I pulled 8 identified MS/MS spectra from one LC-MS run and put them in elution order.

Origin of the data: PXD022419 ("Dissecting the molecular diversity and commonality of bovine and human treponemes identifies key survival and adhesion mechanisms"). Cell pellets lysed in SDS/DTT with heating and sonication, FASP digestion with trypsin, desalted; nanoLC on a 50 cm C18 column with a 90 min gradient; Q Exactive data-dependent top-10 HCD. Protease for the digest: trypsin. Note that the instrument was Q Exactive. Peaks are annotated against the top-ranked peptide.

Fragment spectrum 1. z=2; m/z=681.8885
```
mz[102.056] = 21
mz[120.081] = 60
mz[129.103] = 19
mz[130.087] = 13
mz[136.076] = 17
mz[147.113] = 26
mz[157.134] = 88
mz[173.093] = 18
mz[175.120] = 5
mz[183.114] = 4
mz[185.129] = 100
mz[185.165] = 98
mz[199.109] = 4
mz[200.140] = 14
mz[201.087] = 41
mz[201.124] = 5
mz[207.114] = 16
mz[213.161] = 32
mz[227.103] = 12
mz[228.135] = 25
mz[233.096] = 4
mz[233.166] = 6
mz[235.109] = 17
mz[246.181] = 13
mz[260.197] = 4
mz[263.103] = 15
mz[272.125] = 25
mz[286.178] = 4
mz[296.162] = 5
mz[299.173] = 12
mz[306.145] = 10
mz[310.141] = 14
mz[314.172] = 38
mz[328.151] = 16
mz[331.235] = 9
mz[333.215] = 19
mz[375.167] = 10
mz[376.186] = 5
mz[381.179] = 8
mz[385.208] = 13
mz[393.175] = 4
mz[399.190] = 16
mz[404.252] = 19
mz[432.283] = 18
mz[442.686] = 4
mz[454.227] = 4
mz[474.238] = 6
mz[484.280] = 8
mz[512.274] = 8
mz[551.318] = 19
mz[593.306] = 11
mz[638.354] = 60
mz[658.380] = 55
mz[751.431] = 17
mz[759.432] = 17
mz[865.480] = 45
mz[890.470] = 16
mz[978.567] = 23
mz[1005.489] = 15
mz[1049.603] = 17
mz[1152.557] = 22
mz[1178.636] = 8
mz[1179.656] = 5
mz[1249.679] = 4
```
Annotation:
* 147.113 = y_1
* 246.181 = y_2
* 333.215 = y_3
* 404.252 = y_4
* 551.318 = y_5
* 638.354 = y_6
* 751.431 = y_7
* 865.480 = y_8
* 978.567 = y_9
* 1049.603 = y_10
* 1178.636 = y_11
* 1249.679 = y_12
* 185.129 = b_2
* 314.172 = b_3
* 385.208 = b_4
* 129.103 = y_1-H2O
* 130.087 = y_1-NH3
* 296.162 = b_3-H2O
* 157.134 = a_2
* 286.178 = a_3
* 173.093 = internal-AE-CO
* 183.114 = internal-IS-H2O
* 200.140 = internal-LN-CO
* 201.087 = internal-AE
* 201.124 = internal-IS
* 207.114 = internal-SF-CO
* 228.135 = internal-LN
* 235.109 = internal-SF
* 272.125 = internal-AEA
* 299.173 = internal-ALN
* 306.145 = internal-SFA
* 393.175 = internal-SFAS
* 102.056 = imm. E
* 120.081 = imm. F
Best match: LAEALNISFASVK, probability 0.99
Likely interfering peptide: VIFDMTPETALK, charge 2, m/z 682.86; its peaks: b_2 213.161, y_2 260.197, y_3 331.235, y_4 432.283, y_6 658.380, y_8 890.470, y_9 1005.489, y_10 1152.557

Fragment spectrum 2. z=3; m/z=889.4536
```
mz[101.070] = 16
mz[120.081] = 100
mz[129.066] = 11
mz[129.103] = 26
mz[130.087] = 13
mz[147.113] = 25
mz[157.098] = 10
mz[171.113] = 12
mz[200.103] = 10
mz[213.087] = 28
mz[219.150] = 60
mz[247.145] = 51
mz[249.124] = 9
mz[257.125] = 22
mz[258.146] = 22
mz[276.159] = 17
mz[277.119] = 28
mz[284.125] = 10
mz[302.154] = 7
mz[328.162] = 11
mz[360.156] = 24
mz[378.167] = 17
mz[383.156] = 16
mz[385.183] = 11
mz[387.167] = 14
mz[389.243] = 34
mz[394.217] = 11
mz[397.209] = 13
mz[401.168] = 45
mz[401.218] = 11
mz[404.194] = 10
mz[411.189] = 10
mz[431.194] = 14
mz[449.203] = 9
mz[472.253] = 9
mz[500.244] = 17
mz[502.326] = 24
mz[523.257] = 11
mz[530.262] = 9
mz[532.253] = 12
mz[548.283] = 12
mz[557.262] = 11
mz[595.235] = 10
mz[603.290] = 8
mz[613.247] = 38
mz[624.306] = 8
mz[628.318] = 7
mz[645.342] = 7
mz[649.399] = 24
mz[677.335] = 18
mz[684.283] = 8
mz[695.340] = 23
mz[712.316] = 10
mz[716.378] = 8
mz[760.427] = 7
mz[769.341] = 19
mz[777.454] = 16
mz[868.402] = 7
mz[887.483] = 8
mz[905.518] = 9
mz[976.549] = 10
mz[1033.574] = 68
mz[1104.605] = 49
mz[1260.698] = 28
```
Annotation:
* 147.113 = y_1
* 276.159 = y_2
* 389.243 = y_3
* 502.326 = y_4
* 649.399 = y_5
* 777.454 = y_6
* 905.518 = y_7
* 976.549 = y_8
* 1033.574 = y_9
* 1104.605 = y_10
* 1260.698 = y_12
* 247.145 = b_2
* 394.217 = b_3
* 523.257 = b_4
* 624.306 = b_5
* 695.340 = b_6
* 129.103 = y_1-H2O
* 130.087 = y_1-NH3
* 258.146 = y_2-H2O
* 760.427 = y_6-NH3
* 677.335 = b_6-H2O
* 219.150 = a_2
* 129.066 = internal-AG
* 157.098 = internal-VG
* 171.113 = internal-VA
* 200.103 = internal-AQ
* 213.087 = internal-PD
* 249.124 = internal-FE-CO
* 257.125 = internal-QQ
* 277.119 = internal-FE
* 284.125 = internal-APD
* 328.162 = internal-AQQ
* 360.156 = internal-FET-H2O
* 378.167 = internal-FET
* 385.183 = internal-GAQQ
* 401.168 = internal-DPTS
* 404.194 = internal-QQF
* 411.189 = internal-PDPT
* 449.203 = internal-FETA
* 557.262 = internal-PTSDVG
* 613.247 = internal-PDPTSD
* 101.070 = imm. Q
* 120.081 = imm. F
Best match: FVFETAPDPTSDVGVAGAQQFILEK, probability 0.99

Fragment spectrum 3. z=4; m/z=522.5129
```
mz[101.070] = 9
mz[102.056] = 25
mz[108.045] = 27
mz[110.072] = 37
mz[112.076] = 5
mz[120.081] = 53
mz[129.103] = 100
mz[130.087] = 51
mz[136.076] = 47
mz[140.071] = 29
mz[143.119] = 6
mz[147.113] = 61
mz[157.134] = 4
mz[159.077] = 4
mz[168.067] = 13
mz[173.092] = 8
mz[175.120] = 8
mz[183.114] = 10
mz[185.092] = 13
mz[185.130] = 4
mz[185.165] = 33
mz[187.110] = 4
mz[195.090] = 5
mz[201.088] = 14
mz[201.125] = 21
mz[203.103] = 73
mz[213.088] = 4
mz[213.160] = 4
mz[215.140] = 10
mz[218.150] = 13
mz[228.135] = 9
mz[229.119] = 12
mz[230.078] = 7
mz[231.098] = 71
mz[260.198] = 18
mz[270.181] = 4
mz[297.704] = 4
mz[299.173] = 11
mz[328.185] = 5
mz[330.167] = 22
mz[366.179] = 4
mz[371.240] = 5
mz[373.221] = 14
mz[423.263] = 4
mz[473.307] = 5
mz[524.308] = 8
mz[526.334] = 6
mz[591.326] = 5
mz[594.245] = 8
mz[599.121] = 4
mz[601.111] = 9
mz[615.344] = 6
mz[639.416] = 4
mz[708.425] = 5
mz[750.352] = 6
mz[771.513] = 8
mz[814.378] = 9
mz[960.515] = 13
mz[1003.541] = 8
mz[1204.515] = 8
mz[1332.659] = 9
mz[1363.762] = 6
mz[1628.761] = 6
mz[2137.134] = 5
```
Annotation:
* 147.113 = y_1
* 260.198 = y_2
* 423.263 = y_3
* 524.308 = y_4
* 708.425 = y_6
* 960.515 = y_8
* 231.098 = b_2
* 330.167 = b_3
* 129.103 = y_1-H2O
* 130.087 = y_1-NH3
* 814.378 = y_15-NH3++
* 213.088 = b_2-H2O
* 203.103 = a_2
* 157.134 = internal-LA-CO
* 173.092 = internal-AT
* 185.130 = internal-LA
* 185.165 = internal-VI-CO
* 195.090 = internal-GH
* 201.125 = internal-EV-CO
* 213.160 = internal-VI
* 229.119 = internal-EV
* 230.078 = internal-DN
* 328.185 = internal-VID
* 366.179 = internal-HDL
* 102.056 = imm. E
* 110.072 = imm. H
* 120.081 = imm. F
* 136.076 = imm. Y
Best match: TEVIDNGGFGHHDLATYLK, probability 0.90

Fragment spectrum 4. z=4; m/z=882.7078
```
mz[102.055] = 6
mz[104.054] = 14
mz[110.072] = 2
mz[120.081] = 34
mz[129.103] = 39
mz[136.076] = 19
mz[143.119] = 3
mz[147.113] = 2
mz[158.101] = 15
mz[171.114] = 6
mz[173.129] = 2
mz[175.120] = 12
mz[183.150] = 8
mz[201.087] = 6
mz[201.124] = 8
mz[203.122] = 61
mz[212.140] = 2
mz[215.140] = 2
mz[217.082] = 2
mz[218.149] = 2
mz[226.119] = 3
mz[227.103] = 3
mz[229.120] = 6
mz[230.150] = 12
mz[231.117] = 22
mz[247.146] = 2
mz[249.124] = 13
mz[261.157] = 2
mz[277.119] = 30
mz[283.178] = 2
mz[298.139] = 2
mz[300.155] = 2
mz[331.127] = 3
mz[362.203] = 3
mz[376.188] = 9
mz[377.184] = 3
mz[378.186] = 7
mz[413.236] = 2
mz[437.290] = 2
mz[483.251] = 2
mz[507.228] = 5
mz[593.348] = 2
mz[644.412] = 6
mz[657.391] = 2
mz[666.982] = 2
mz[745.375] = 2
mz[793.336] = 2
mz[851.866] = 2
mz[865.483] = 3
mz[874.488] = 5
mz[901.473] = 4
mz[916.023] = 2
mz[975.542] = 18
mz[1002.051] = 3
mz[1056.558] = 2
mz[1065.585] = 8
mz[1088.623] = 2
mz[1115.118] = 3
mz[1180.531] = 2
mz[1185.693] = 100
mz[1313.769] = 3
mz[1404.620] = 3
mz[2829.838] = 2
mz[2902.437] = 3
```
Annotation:
* 175.120 = y_1
* 644.412 = y_6
* 874.488 = y_8
* 975.542 = y_9
* 1088.623 = y_10
* 1185.693 = y_11
* 593.348 = y_11++
* 1313.769 = y_12
* 657.391 = y_12++
* 1065.585 = y_21++
* 1115.118 = y_22++
* 231.117 = b_2
* 378.186 = b_3
* 507.228 = b_4
* 203.122 = a_2
* 143.119 = internal-VA-CO
* 171.114 = internal-VA
* 173.129 = internal-TV-CO
* 201.087 = internal-AE
* 201.124 = internal-TV
* 212.140 = internal-TK-H2O
* 215.140 = internal-IT
* 217.082 = internal-ES
* 229.120 = internal-EV
* 230.150 = internal-TK
* 247.146 = internal-VF
* 249.124 = internal-FE-CO
* 277.119 = internal-FE
* 300.155 = internal-EVA
* 331.127 = internal-SEN
* 376.188 = internal-VFE
* 377.184 = internal-NYV
* 413.236 = internal-PITT
* 102.055 = imm. E
* 104.054 = imm. M
* 120.081 = imm. F
* 136.076 = imm. Y
Best match: MVFEVAESENYVKGDTVSGATKPITTETGLVVR, probability 0.90

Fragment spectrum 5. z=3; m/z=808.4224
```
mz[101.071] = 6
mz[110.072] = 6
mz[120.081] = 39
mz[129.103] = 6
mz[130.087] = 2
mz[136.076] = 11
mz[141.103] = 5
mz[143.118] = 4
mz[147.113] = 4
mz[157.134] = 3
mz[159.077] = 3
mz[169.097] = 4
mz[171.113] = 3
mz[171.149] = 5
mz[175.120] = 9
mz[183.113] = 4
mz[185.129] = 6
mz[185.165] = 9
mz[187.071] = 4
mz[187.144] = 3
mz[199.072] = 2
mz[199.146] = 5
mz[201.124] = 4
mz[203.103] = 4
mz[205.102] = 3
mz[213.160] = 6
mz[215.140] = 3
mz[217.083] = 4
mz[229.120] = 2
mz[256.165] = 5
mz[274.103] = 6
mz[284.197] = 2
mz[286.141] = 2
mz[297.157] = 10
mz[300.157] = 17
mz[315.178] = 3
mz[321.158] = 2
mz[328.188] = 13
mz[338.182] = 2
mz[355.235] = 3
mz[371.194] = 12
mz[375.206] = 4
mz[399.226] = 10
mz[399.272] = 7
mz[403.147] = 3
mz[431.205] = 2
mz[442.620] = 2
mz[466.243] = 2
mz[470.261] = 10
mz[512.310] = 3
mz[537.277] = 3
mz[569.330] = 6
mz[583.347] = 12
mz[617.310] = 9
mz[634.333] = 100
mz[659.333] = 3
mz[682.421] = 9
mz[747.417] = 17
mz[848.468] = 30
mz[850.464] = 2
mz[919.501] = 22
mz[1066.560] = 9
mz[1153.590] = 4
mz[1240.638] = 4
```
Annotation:
* 175.120 = y_1
* 338.182 = y_2
* 466.243 = y_3
* 537.277 = y_4
* 634.333 = y_5
* 747.417 = y_6
* 848.468 = y_7
* 919.501 = y_8
* 1240.638 = y_11
* 213.160 = b_2
* 328.188 = b_3
* 399.226 = b_4
* 512.310 = b_5
* 583.347 = b_6
* 682.421 = b_7
* 321.158 = y_2-NH3
* 617.310 = y_5-NH3
* 185.165 = a_2
* 141.103 = internal-PA-CO
* 143.118 = internal-AV-CO
* 157.134 = internal-AL-CO
* 159.077 = internal-TG
* 169.097 = internal-PA
* 171.113 = internal-AV
* 171.149 = internal-VV-CO
* 183.113 = internal-VT-H2O
* 185.129 = internal-AL
* 187.071 = internal-DA
* 187.144 = internal-TL-CO
* 199.072 = internal-ES-H2O
* 199.146 = internal-VV
* 201.124 = internal-VT
* 215.140 = internal-TL
* 217.083 = internal-ES
* 229.120 = internal-LD
* 256.165 = internal-ALA
* 274.103 = internal-TGD
* 284.197 = internal-LAV
* 297.157 = internal-PAQ
* 300.157 = internal-LDA
* 355.235 = internal-ALAV
* 371.194 = internal-DALA
* 403.147 = internal-TGDE
* 101.071 = imm. Q
* 120.081 = imm. F
* 136.076 = imm. Y
Best match: VLDALAVVTGDESSFATLPAQYR, probability 0.99

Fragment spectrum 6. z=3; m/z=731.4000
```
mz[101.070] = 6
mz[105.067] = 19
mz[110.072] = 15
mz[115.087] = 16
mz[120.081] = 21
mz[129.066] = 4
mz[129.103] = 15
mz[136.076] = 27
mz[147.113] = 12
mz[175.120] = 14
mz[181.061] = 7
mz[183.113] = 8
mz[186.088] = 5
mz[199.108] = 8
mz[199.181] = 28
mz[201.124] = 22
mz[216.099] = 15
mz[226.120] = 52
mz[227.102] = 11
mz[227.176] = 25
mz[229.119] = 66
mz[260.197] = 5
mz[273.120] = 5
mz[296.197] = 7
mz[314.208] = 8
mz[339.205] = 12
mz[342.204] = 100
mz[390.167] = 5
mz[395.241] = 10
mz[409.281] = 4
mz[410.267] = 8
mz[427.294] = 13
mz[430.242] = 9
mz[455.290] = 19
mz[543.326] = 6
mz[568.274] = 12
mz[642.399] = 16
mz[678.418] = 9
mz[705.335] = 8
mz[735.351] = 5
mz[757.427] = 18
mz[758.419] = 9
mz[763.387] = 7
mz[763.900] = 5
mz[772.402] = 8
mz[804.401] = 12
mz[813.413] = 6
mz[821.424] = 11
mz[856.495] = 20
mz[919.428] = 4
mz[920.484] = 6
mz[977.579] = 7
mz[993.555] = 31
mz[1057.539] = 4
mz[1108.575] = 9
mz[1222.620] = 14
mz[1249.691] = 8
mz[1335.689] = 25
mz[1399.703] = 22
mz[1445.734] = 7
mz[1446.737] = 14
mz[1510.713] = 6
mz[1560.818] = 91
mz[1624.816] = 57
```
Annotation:
* 175.120 = y_1
* 821.424 = y_7
* 920.484 = y_8
* 1057.539 = y_9
* 1399.703 = y_12
* 1624.816 = y_14
* 229.119 = b_2
* 342.204 = b_3
* 455.290 = b_4
* 430.242 = y_4-CH4SO
* 543.326 = y_5-CH4SO
* 642.399 = y_6-CH4SO
* 757.427 = y_7-CH4SO
* 804.401 = y_7-NH3
* 856.495 = y_8-CH4SO
* 993.555 = y_9-CH4SO
* 1108.575 = y_10-CH4SO
* 1222.620 = y_11-CH4SO
* 1560.818 = y_14-CH4SO
* 201.124 = a_2
* 314.208 = a_3
* 427.294 = a_4
* 339.205 = internal-IPQ
* 568.274 = internal-PQLND
* 705.335 = internal-PQLNDH
* 101.070 = imm. Q
* 110.072 = imm. H
Best match: LDLLIPQLNDHVDVLM[Oxidation]ATR, probability 0.99

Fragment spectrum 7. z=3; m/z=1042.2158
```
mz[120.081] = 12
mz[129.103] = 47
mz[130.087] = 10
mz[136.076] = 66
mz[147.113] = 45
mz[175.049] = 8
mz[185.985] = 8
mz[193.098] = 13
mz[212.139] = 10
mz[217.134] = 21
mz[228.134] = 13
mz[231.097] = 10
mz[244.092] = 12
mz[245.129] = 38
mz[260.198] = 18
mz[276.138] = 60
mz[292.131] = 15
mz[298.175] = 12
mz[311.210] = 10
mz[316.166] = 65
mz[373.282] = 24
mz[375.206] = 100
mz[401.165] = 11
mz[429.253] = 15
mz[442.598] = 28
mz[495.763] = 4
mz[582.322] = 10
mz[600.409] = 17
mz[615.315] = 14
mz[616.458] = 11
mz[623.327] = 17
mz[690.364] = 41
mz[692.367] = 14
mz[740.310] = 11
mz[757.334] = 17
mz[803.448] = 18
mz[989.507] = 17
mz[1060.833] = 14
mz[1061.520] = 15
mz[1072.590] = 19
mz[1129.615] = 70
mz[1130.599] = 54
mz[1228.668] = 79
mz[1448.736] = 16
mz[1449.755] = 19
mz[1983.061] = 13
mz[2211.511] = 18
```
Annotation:
* 147.113 = y_1
* 260.198 = y_2
* 373.282 = y_3
* 600.409 = y_5
* 1072.590 = y_9
* 1129.615 = y_10
* 1228.668 = y_11
* 276.138 = b_2
* 375.206 = b_3
* 690.364 = b_6
* 803.448 = b_7
* 989.507 = b_9
* 129.103 = y_1-H2O
* 130.087 = y_1-NH3
* 212.139 = b_2-CH4SO
* 311.210 = b_3-CH4SO
* 217.134 = internal-PF-CO
* 228.134 = internal-NI
* 231.097 = internal-TE
* 244.092 = internal-EN
* 245.129 = internal-PF
* 292.131 = internal-AGY
* 316.166 = internal-PFA
* 401.165 = internal-VGED
* 429.253 = internal-PFAI
* 615.315 = internal-PFAIAD
* 120.081 = imm. F
* 136.076 = imm. Y
Best match: M[Oxidation]KVPFAIADATTLTEAGYVGEDVENILLK, probability 0.90

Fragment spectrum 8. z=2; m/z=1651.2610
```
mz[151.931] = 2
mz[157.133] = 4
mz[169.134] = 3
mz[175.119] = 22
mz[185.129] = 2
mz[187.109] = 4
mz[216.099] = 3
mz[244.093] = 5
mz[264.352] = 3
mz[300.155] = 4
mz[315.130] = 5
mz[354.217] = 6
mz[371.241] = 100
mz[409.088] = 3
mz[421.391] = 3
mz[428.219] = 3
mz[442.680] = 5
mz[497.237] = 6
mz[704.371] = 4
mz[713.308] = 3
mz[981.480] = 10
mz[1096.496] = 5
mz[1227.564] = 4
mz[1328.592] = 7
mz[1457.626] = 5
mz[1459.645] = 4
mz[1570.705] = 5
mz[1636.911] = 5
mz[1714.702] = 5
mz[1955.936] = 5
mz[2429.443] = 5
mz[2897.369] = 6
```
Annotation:
* 175.119 = y_1
* 371.241 = y_3
* 704.371 = y_6
* 981.480 = y_8
* 1096.496 = y_9
* 1227.564 = y_10
* 1328.592 = y_11
* 1457.626 = y_12
* 1570.705 = y_13
* 185.129 = b_2
* 428.219 = b_5
* 354.217 = y_3-NH3
* 157.133 = a_2
* 187.109 = internal-SV
* 216.099 = internal-GAS
* 244.093 = internal-ADG
* 300.155 = internal-LAD
* 315.130 = internal-ADGA
Best match: ALADGASVEDTAC[Carbamidomethyl]IDELLETMDNYFADPVR, probability 0.90